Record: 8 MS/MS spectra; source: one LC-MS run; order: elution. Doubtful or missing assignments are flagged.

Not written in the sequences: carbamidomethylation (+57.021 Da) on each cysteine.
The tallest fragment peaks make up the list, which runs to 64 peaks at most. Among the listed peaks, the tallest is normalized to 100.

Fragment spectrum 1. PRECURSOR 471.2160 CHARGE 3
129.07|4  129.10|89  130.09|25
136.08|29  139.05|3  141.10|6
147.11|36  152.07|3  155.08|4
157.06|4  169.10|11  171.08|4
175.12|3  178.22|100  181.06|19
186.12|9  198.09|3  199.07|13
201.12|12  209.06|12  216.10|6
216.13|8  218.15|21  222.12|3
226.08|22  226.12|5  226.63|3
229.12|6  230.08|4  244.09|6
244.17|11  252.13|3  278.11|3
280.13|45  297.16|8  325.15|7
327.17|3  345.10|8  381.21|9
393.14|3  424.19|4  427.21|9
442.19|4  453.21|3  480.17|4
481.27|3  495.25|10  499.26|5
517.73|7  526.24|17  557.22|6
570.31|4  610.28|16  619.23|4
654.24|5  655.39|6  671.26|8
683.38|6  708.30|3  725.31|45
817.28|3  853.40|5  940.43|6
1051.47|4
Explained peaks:
- y1, 147.11
- y2, 218.15
- y3, 381.21
- y4, 495.25
- y5, 610.28
- y6, 725.31
- y7, 853.40
- y7(2+), 427.21
- b2, 244.09
- y1-H2O, 129.10
- y1-NH3, 130.09
- y2-NH3, 201.12
- y9-H2O, 1051.47
- y9-H2O(2+), 526.24
- b2-H2O, 226.08
- b3-H2O, 325.15
- a2, 216.10
- internal-DN(deam)N, 345.10
- Imm-Y, 136.08
Proposed peptide: ENVESKDN(deam)NYAK
Estimated probability: 95%

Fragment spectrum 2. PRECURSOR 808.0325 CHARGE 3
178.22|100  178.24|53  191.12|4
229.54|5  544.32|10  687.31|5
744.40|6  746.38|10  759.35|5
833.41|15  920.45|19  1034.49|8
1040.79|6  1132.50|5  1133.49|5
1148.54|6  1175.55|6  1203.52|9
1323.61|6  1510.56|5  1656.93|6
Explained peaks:
- y4, 544.32
- y6, 746.38
- y7, 833.41
- y8, 920.45
- y9, 1034.49
- y10, 1148.54
- b7, 687.31
- b12, 1132.50
- b13, 1203.52
Proposed peptide: AGTEN(deam)GRPSSSSAANNSSSDQIQR
Estimated probability: 75%

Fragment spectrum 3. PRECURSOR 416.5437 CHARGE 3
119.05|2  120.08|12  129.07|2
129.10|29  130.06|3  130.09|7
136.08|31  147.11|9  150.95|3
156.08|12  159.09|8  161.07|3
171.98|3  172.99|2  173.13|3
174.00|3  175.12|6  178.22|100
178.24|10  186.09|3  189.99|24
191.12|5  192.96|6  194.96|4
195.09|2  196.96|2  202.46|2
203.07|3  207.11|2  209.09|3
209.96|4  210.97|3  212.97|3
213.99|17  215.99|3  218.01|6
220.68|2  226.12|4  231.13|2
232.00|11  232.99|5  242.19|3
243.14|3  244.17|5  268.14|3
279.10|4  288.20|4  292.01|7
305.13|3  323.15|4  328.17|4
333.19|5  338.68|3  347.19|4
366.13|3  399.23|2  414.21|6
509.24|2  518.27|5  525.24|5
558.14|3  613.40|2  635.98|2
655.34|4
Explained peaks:
- y1, 147.11
- y2, 333.19
- y3(2+), 231.13
- y4, 518.27
- y5, 655.34
- y5(2+), 328.17
- y1-H2O, 129.10
- y1-NH3, 130.09
- Imm-Y, 136.08
- Imm-W, 159.09
Proposed peptide: KYDSVHGQWK
Estimated probability: 70%

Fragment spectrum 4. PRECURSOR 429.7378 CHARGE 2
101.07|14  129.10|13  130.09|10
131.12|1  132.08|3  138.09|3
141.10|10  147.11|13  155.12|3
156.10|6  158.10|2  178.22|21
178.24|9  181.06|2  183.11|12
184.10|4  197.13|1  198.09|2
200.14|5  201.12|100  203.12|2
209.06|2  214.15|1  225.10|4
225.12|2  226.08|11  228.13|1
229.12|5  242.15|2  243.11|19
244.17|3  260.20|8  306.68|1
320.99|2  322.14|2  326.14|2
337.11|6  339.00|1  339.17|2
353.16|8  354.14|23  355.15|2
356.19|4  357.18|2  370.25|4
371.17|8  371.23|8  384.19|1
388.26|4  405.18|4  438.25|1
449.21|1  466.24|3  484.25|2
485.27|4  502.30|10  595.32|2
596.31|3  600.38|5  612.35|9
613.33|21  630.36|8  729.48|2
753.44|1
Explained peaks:
- y1, 147.11
- y2, 260.20
- y3, 388.26
- y4, 502.30
- y5, 630.36
- b2, 229.12
- b3, 357.18
- y1-H2O, 129.10
- y1-NH3, 130.09
- y3-H2O, 370.25
- y3-NH3, 371.23
- y4-NH3, 485.27
- y5-NH3, 613.33
- b3-H2O, 339.17
- a2, 201.12
- internal-LQ-CO, 214.15
- internal-LQ, 242.15
- internal-QN, 243.11
- internal-LQN, 356.19
- internal-QNQ, 371.17
- internal-LQNQ, 484.25
- Imm-Q, 101.07
Proposed peptide: DLQNQLK
Estimated probability: 99%

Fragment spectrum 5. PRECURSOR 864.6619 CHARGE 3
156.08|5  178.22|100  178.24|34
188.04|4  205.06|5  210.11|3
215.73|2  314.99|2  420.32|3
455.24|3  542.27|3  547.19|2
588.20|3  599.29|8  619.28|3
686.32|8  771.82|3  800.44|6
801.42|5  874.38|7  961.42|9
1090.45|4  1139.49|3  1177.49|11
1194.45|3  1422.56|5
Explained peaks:
- y1, 156.08
- y5, 455.24
- y6, 542.27
- y7, 599.29
- y8, 686.32
- y10, 874.38
- y11, 961.42
- y12, 1090.45
- y13, 1177.49
- y16, 1422.56
- y27(2+), 1194.45
- b2, 205.06
Proposed peptide: GM(ox)SGSEGGMSGSEGGMSESGMSGSGGGKH
Estimated probability: 90%

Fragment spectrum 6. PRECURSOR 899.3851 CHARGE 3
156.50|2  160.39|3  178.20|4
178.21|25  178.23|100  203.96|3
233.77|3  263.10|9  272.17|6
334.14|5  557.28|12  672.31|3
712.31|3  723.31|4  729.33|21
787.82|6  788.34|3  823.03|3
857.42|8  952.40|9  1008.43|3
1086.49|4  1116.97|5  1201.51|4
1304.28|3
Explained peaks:
- y2, 272.17
- y5, 557.28
- y6, 672.31
- y7, 729.33
- y8, 857.42
- y10, 1086.49
- y11, 1201.51
- y13(2+), 723.31
- y14(2+), 787.82
- y17(2+), 952.40
- b2, 263.10
- b3, 334.14
- b9, 1008.43
- y7-NH3, 712.31
Proposed peptide: FDAESNKSELEEDDNDKGDGNNPR isolated at M+1
Estimated probability: 99%

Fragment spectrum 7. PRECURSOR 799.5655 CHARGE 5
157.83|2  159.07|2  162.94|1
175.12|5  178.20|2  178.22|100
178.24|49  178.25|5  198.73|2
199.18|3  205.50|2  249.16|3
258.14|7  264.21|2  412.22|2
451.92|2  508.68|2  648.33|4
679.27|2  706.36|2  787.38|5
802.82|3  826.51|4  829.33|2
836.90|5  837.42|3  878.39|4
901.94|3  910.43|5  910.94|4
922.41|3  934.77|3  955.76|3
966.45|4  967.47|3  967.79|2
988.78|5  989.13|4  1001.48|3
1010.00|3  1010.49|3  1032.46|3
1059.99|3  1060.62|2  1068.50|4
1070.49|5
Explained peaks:
- y1, 175.12
- y6(2+), 412.22
- y10(2+), 648.33
- y12(2+), 787.38
- y13(2+), 836.90
- y14(2+), 910.43
- y16(2+), 1010.00
- b3, 258.14
- y14-NH3(2+), 901.94
- y16-NH3(2+), 1001.48
Proposed peptide: SGILGENNNMVTMHDVM(ox)DAQFVYDNSRDESYLRR isolated at M+1
Estimated probability: 20%
Close rivals: SGILGENNNM(ox)VTMHDVMDAQFVYDNSRDESYLRR isolated at M+1 (20%); SGILGENNNMVTM(ox)HDVMDAQFVYDNSRDESYLRR isolated at M+1 (20%)

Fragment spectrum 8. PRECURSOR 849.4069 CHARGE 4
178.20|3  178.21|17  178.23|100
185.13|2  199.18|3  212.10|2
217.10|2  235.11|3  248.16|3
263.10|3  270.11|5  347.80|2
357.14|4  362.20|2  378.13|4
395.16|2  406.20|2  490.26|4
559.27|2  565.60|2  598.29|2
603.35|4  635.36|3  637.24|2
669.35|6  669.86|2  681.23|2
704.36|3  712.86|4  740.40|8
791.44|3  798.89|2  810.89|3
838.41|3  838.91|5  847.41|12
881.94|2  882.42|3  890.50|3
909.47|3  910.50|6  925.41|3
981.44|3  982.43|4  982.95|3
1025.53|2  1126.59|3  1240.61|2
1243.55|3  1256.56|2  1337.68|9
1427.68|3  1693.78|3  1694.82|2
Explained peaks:
- y2, 248.16
- y3, 362.20
- y4, 490.26
- y5, 603.35
- y6, 740.40
- y8, 910.50
- y9, 1025.53
- y10, 1126.59
- y11, 1240.61
- y12, 1337.68
- y12(2+), 669.35
- y13(2+), 712.86
- y15(2+), 798.89
- y16(2+), 847.41
- b2, 263.10
- b3, 378.13
- b11, 1243.55
- b13, 1427.68
- y16-H2O(2+), 838.41
- y16-NH3(2+), 838.91
- y17-NH3(2+), 882.42
- a2, 235.11
- internal-PGD, 270.11
- internal-SPGD, 357.14
Proposed peptide: FDDCVGVVVHDIAVSSPGDSPNTDGIHLQNTK isolated at M+1
Estimated probability: 99%

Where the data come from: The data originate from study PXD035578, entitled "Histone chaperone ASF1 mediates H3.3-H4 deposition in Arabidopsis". organism=Arabidopsis thaliana. The study asks whether the Arabidopsis histone chaperone ASF1 works with the HIRA (H3.3) or CAF-1 (H3.1) deposition pathway. Immunoprecipitation-mass spectrometry of tagged ASF1A and ASF1B from inflorescences identified interacting proteins, alongside genetic, chromatin and transcriptomic analyses of asf1 mutants. Conditions of this sample: strain: Col-0; method: IP-MS, 140 min gradient, Orbitrap. Enzyme used for proteolysis: trypsin. Note that fragmentation was by HCD.